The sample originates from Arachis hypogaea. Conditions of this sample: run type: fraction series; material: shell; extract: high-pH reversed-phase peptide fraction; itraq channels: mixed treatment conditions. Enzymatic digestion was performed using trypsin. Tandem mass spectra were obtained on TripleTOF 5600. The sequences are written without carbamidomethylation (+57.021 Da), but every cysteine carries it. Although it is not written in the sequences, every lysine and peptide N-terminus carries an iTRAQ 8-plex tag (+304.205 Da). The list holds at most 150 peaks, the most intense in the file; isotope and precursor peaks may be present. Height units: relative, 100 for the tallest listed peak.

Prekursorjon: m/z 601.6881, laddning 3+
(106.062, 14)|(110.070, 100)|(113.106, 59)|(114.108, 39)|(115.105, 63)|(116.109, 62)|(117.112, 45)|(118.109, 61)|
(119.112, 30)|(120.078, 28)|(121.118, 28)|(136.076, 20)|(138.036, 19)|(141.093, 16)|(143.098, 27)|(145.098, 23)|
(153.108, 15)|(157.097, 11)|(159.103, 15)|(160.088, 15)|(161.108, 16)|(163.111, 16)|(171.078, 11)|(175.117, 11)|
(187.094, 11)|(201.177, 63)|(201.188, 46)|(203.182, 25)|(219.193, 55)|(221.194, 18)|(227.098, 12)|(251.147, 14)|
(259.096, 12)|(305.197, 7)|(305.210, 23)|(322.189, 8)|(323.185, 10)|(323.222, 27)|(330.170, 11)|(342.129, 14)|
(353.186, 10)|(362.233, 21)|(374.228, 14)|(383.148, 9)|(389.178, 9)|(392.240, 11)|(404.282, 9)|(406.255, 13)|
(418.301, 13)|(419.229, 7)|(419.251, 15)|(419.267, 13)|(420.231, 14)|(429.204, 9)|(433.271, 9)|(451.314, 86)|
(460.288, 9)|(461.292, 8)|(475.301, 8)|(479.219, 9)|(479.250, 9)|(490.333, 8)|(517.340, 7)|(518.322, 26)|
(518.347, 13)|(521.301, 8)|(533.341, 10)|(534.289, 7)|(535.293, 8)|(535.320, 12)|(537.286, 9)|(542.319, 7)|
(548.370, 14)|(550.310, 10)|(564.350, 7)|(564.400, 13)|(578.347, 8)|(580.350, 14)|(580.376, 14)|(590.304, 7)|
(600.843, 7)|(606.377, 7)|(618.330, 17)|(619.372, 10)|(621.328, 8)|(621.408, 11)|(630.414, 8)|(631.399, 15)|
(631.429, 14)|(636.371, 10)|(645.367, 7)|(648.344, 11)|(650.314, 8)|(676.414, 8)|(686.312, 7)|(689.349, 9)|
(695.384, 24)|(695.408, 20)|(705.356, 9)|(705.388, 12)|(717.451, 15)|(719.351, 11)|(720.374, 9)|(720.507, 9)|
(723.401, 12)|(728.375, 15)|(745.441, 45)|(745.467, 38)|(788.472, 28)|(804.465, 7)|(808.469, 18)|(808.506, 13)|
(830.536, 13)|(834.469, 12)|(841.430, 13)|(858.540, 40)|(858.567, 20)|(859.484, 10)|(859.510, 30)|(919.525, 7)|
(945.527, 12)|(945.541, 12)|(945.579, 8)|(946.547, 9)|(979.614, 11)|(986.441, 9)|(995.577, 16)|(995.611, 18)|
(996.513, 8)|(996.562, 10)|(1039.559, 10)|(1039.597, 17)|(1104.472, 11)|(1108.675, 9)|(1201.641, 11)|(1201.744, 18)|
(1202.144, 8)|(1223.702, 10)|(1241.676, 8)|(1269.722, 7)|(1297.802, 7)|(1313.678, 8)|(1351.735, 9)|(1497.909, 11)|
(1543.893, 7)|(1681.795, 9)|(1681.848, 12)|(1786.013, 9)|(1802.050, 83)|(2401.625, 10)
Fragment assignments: 110.070 is H immonium, 113.106 is reporter ion, 114.108 is reporter ion, 115.105 is reporter ion, 116.109 is reporter ion, 117.112 is reporter ion, 118.109 is reporter ion, 119.112 is reporter ion, 121.118 is reporter ion, 305.210 is intact tag, 362.233 is b(1), 419.251 is b(2), 451.314 is y(1), 490.333 is a(3), 518.322 is b(3), 521.301 is y(6)-NH3++, 580.350 is y(2), 631.399 is b(4), 695.384 is y(3), 717.451 is a(5), 745.441 is b(5), 808.469 is y(4), 830.536 is a(6), 858.540 is b(6), 945.527 is y(5), 995.577 is b(7), 1108.675 is b(8), 1223.702 is b(9)
Peptide matches:
#1 GGVLNIHIDEK, 0.99
Modifications: only the fixed ones
Chemical formula: C66[13C]14H135N21[15N]2O23
Monoisotopic mass: 1802.0512 Da
Mass error: -4.8 ppm
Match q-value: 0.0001
Residues the ladder does not order: none